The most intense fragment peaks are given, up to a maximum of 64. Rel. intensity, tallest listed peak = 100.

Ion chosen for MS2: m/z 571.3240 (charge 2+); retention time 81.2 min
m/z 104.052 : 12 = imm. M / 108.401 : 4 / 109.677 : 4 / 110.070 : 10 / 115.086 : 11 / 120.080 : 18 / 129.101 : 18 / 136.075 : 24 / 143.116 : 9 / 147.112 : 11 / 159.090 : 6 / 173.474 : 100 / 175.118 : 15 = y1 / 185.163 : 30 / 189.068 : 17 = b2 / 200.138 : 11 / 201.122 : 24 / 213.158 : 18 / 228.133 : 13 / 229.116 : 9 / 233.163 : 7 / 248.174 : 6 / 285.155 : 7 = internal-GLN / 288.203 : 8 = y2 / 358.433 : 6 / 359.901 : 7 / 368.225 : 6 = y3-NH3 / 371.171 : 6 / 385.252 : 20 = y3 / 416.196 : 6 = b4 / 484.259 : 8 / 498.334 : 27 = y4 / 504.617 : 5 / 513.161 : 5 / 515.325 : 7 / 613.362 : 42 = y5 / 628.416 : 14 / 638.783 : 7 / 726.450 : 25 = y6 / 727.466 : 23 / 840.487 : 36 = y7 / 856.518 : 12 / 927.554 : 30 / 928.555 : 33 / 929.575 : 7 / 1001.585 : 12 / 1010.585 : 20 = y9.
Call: MGLNLDLPLR (confidence 0.99)
Chemical formula: C50H88N14O14S
Calculated monoisotopic mass: 1140.6325 Da
Mass error: +0.8 ppm
Bonds covered: 9 of 9
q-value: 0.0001
Observed mass: 1140.633 Da

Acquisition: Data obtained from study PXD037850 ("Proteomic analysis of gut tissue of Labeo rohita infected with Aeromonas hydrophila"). The sample was prepared from Labeo rohita. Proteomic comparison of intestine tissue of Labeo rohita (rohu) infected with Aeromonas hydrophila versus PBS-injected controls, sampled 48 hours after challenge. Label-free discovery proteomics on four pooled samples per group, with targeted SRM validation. Conditions of this sample: material: intestine tissue; treatment: vehicle (PBS injection); time: 48 hours post infection. The protease used was trypsin. Which instrument and fragmentation? Orbitrap Fusion and HCD.